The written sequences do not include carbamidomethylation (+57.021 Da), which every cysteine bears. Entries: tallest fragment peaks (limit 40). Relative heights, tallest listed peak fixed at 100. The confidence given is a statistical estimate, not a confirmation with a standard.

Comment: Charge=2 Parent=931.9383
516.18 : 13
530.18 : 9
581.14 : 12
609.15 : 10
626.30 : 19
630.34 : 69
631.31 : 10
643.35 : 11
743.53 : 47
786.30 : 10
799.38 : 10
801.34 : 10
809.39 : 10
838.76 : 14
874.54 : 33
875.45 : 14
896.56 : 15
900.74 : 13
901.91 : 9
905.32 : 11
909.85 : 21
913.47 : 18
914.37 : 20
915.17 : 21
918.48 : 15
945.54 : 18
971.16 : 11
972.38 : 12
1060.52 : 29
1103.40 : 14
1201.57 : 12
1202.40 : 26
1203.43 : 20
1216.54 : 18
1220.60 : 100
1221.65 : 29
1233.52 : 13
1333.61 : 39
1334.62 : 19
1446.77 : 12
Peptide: NMGNLICDAMINNNLR
Conf.: 99%
Mods: only the fixed ones | Molecular formula: C74H127N25O25S3 | Matched intensity: 69% | Organism: Mus musculus | Neutral mass: 1861.862 Da
Ion assignments:
516.18 : 13 (y4)
530.18 : 9 (b5)
581.14 : 12 (?)
609.15 : 10 (?)
626.30 : 19 (b6-NH3)
630.34 : 69 (y5)
631.31 : 10 (y5 M+1)
643.35 : 11 (b6)
743.53 : 47 (y6)
786.30 : 10 (b7-NH3)
799.38 : 10 (?)
801.34 : 10 (?)
809.39 : 10 (y14^2)
838.76 : 14 (?)
874.54 : 33 (y7)
875.45 : 14 (y7 M+1)
896.56 : 15 (?)
900.74 : 13 (?)
901.91 : 9 (?)
905.32 : 11 (?)
909.85 : 21 (?)
913.47 : 18 (?)
914.37 : 20 (?)
915.17 : 21 (?)
918.48 : 15 (b8)
945.54 : 18 (y8)
971.16 : 11 (?)
972.38 : 12 (b9-NH3)
1060.52 : 29 (y9)
1103.40 : 14 (b10-NH3)
1201.57 : 12 (?)
1202.40 : 26 (?)
1203.43 : 20 (?)
1216.54 : 18 (b11-NH3)
1220.60 : 100 (y10)
1221.65 : 29 (y10 M+1)
1233.52 : 13 (b11)
1333.61 : 39 (y11)
1334.62 : 19 (y11 M+1)
1446.77 : 12 (y12)

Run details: The origin of the sample is Mus musculus. Experimental condition: strain: 4T1; material: extracellular vesicles; treatment: paclitaxel; time: 72 h; medium: EV-depleted medium with 5% FBS. The measurements were made on LTQ Orbitrap Elite. Fragments were measured at unit resolution, so match them within 0.5 m/z.